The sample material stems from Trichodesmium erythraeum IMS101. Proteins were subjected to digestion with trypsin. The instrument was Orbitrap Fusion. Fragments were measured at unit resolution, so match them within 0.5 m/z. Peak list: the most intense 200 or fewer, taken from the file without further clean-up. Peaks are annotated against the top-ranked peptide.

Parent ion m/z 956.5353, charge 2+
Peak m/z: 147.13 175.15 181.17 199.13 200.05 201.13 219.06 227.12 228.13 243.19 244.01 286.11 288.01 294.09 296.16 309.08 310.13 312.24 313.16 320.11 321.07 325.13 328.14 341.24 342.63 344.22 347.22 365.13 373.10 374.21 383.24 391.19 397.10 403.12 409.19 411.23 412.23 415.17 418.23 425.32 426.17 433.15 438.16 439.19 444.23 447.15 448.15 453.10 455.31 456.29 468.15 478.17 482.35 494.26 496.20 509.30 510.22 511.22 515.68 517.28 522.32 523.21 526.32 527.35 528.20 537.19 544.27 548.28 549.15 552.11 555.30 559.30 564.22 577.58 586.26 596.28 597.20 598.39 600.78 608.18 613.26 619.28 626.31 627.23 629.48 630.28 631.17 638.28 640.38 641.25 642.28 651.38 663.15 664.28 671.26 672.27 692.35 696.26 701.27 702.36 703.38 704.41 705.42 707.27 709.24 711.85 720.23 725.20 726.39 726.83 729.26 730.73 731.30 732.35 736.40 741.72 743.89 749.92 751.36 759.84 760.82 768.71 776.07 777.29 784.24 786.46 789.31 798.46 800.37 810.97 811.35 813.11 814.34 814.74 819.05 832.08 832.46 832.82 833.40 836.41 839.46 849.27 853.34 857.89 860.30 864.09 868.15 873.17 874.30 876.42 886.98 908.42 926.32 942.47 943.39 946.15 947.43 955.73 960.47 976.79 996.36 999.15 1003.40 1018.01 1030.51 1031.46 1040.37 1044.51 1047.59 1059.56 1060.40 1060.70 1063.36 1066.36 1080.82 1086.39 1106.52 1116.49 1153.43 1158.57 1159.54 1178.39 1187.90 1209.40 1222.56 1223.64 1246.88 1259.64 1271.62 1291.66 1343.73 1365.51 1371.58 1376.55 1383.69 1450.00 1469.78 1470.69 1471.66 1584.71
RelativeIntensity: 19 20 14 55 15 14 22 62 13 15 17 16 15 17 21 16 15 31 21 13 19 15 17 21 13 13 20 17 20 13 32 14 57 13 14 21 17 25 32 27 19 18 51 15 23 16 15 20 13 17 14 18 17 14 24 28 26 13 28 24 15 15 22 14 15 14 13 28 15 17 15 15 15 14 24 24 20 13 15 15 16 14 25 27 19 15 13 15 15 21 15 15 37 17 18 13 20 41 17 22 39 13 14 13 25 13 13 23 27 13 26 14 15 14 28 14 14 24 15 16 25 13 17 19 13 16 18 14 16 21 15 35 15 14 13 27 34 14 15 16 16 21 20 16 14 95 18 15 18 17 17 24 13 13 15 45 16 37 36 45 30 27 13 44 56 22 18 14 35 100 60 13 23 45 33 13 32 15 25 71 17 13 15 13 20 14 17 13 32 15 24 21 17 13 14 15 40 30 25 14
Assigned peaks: y1 +K (147.13), y3 +SL (347.22), y4 +A (418.23), y5 +V (517.28), y7 +GE (703.38), y8 +E (832.46), y9 +Q (960.47), y10 +V (1059.56), y11 +V (1158.57), y12 +L (1271.62), y14 +PT (1469.78), b2 +IL (227.12), b3 +T (328.14), b6 +DPT (641.25), y2-NH3 (243.19), y9-H2O (942.47), b5-H2O (522.32), b7-H2O (736.40), a2 (199.13), parent-H2O++ (947.43), y7 iso1 (704.41), y10 iso1 (1060.40), y11 iso1 (1159.54), y14 iso1 (1470.69)
Matches: {"ILTDPTLVVQEGEVASLK": "high"}
PTMs: none | Formula: C85H146N20O29 | Explained intensity: 19% | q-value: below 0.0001 | From protein: Type II and III secretion system protein (Tery_1609, Q115D6) | Protein positions: 608-625 | Order taken from the database: P5-T6, G12-E13, S16-L17